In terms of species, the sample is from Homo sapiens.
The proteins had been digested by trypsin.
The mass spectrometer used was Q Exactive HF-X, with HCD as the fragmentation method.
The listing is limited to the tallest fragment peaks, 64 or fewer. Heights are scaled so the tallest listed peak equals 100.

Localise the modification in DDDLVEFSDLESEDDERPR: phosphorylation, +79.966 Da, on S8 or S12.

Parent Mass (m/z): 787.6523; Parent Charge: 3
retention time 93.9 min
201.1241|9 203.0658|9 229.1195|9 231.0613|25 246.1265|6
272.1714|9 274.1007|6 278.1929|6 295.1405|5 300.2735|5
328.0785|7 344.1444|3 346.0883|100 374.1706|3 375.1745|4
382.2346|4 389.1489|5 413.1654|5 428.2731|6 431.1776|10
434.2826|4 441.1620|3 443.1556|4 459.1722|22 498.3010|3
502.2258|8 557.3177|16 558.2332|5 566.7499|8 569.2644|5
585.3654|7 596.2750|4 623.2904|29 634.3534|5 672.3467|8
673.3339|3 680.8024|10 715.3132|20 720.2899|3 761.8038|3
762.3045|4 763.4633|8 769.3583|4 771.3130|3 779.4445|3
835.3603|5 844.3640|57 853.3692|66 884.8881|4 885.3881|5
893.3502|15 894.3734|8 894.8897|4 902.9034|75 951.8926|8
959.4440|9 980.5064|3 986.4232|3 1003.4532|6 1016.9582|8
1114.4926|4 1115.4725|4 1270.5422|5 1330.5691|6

It is S8, and not S12, that fits y8++ at 502.2258, y10++ at 623.2904 and y11++ at 680.8024. Site = S8; peptide = DDDLVEFS(+79.97)DLESEDDERPR.

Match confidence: 99%
Marked peaks:
internal DL-CO 201.1241
a2+ 203.0658
internal DL 229.1195
b2+ 231.0613
y2+ 272.1714
b3-H2O+ 328.0785
internal DDL 344.1444
b3+ 346.0883
y3+ 428.2731
a4+ 431.1776
b4-H2O+ 441.1620
b4+ 459.1722
y8++ 502.2258
y4+ 557.3177
y9++ 566.7499
y10++ 623.2904
y5+ 672.3467
y11++ 680.8024
y12-H3PO4++ 715.3132
y6-H2O+ 769.3583
y14-H3PO4++ 853.3692
y14-H2O++ 893.3502
y15-H3PO4++ 902.9034
y15++ 951.8926
y16-H3PO4++ 959.4440
y8-NH3+ 986.4232
y8+ 1003.4532
y17-H3PO4++ 1016.9582